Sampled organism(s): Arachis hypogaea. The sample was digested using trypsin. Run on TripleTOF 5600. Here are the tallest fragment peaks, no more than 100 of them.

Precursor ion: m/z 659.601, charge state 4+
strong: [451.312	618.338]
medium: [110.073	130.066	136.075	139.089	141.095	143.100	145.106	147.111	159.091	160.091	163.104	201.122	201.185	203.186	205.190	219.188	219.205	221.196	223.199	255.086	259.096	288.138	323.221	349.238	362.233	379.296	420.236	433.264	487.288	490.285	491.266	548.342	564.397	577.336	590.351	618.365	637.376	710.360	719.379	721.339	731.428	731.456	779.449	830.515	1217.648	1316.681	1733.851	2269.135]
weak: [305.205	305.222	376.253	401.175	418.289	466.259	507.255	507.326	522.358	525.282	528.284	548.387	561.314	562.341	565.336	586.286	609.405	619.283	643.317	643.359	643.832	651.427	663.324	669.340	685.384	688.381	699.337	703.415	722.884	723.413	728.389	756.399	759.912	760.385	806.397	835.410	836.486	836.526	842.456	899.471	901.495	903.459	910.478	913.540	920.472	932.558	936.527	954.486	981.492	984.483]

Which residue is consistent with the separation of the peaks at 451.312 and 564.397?
The gap amounts to 113.085; the matching residue is leucine or isoleucine (L/I) at residue mass 113.084.

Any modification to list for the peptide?
Yes. Mods: an iTRAQ 8-plex tag on the N-terminus, oxidation on M13 and an iTRAQ 8-plex tag on K19.

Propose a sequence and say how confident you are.
(+304.21)-GAGQIVTWVSDPM(+15.99)HGNTIK(+304.21)
Chance of being right: 99%
Alternatives: -

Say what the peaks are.
y1 +K(+304.21) 451.312, y2 +I 564.397, y5 +GNT 836.526, y6++ +H 487.288, y8 +PM(+15.99) 1217.648, y10++ +SD 710.360, y11++ +V 759.912, y13++ +TW 903.459, b1 +(+304.21)-G 362.233, b2 +A 433.264, b3 +G 490.285, b4 +Q 618.338, b5 +I 731.428, b6 +V 830.515, b7-H2O 913.540, a4 590.351, Imm-H 110.073, Imm-W 159.091

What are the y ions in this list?
y1, y2, y5, y6, y8, y10, y11 and y13.

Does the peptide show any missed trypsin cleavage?
Zero.

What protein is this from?
Phospho-2-dehydro-3-deoxyheptonate aldolase (Ahy_A10g050833, A0A445BAL3), residues 408 to 426.